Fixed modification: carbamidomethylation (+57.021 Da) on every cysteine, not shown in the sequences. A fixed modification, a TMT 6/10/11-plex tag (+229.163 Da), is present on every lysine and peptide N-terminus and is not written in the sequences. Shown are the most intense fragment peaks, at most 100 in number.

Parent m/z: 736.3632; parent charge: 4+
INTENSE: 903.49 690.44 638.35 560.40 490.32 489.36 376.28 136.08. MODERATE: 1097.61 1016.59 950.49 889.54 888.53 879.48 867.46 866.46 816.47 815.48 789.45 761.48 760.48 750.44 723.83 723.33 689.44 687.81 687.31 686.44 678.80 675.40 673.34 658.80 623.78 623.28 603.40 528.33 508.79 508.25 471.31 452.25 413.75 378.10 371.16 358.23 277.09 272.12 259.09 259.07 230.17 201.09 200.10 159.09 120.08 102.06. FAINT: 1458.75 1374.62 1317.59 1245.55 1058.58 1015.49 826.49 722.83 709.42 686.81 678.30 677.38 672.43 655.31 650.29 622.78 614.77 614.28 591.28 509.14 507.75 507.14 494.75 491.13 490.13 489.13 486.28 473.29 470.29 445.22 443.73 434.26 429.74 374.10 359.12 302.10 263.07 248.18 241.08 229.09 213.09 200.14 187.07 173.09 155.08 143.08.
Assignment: QLGFNNIEEADDGSTGWEM(+15.99)LNK
ID confidence: 99%
Mods: oxidation on M19
Theoretical neutral mass: 2941.4169 Da
Matched intensity: 35%
Backbone bonds with an ion: 11 of 21
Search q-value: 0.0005
Source protein: Response regulator (DQK91_15545, A0A6P1ZEN5)
Organism: Oceanidesulfovibrio marinus
Residues whose order the peaks leave open: I7-W17
Matched peaks:
immonium E: 102.06
immonium F: 120.08
immonium W: 159.09
whole tag: 230.17
int ADD: 302.10
b1: 358.23
int ADDG: 359.12
y1: 376.28
b2: 471.31
y2-NH3: 473.29
y2: 490.32
b3: 528.33
y3: 603.40
b4: 675.40
y4-CH4SO: 686.44
y4: 750.44
b5: 789.45
y5-CH4SO: 815.48
y5: 879.48
b6: 903.49
y7-CH4SO: 1058.58

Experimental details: Taxonomy: Oceanidesulfovibrio marinus. Sample conditions: run type: fraction series; strain: CS1; material: cells. Cleavage enzyme: trypsin. MS/MS on Q Exactive Plus, fragmentation by HCD.